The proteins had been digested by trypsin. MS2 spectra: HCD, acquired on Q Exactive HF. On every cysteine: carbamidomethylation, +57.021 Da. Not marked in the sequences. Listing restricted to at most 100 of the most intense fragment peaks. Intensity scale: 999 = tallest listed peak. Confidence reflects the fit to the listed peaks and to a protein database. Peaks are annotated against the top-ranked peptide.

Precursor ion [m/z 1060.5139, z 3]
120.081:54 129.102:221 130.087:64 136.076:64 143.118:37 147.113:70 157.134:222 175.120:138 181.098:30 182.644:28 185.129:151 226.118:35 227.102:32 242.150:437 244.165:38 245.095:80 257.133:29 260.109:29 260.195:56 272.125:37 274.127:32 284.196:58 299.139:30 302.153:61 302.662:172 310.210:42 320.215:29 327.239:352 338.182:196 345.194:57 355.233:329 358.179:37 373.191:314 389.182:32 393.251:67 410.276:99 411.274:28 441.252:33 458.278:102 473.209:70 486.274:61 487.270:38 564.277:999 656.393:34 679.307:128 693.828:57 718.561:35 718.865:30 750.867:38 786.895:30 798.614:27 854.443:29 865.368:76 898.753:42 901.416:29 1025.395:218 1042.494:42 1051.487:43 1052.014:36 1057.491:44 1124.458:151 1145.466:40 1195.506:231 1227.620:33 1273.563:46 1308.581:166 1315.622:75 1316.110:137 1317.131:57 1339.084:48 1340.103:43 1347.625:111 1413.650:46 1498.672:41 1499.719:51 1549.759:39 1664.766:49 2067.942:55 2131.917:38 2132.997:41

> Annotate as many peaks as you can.
175.120 y1 +R
338.182 y2 +Y
564.277 y4 +PE
679.307 y5 +D
865.368 y7 +AD
1025.395 y8 +C
1124.458 y9 +V
1195.506 y10 +A
1308.581 y11 +I
1549.759 y13 +KI
1347.625 y23(2+)
185.129 b2 +AI
242.150 b3 +G
355.233 b4 +L
486.274 b5 +M
274.127 y4-NH3(2+)
1315.622 y23-CH4SO(2+)
1498.672 b14-NH3
157.134 a2
327.239 a4
458.278 a5
227.102 PE internal
245.095 PM[+15.9949] internal
284.196 IGL internal
302.153 GLM internal
358.179 PM[+15.9949]I internal
473.209 PM[+15.9949]ID internal
136.076 Imm-Y

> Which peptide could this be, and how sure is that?
AIGLMPM[+15.9949]IDQGEKDDKIIAVCADDPEYR
Chance of being right: 99%
Could also be: none in contention

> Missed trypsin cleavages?
2: after K13 and K16.

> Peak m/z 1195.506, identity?
The ion y10 accounts for m/z 1195.506: the last 10 residues (AVCADDPEYR), charge 1+.